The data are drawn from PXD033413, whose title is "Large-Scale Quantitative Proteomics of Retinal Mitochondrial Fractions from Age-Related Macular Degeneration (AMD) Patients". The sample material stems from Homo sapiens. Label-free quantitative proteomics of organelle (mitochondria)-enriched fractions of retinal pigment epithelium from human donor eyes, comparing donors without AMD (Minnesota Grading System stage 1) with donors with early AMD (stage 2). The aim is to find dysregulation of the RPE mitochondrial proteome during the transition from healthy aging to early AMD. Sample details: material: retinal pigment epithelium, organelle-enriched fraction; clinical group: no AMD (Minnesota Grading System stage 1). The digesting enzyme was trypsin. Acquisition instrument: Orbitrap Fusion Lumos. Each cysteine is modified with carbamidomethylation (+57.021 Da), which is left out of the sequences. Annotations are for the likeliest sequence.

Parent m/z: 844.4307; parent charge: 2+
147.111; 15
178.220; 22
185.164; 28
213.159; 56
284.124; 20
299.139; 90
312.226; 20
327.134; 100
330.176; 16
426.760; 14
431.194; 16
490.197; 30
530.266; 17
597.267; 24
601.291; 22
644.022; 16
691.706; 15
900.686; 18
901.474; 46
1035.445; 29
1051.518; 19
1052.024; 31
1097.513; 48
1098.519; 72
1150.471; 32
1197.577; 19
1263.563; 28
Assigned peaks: 147.111 = y1, 185.164 = a2, 213.159 = b2, 312.226 = b3, 1035.445 = y9, 1150.471 = y10, 1263.563 = y11
Candidates, best first:
* LVVIIDGLDACEQDK (prob. 90%)
Elemental formula: C72H122N18O26S
Theoretical neutral mass: 1686.8498 Da
Precursor mass error: -1.8 ppm
Share of listed intensity explained: 24%
Bond coverage: 6 of 14
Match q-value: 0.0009
Species: Homo sapiens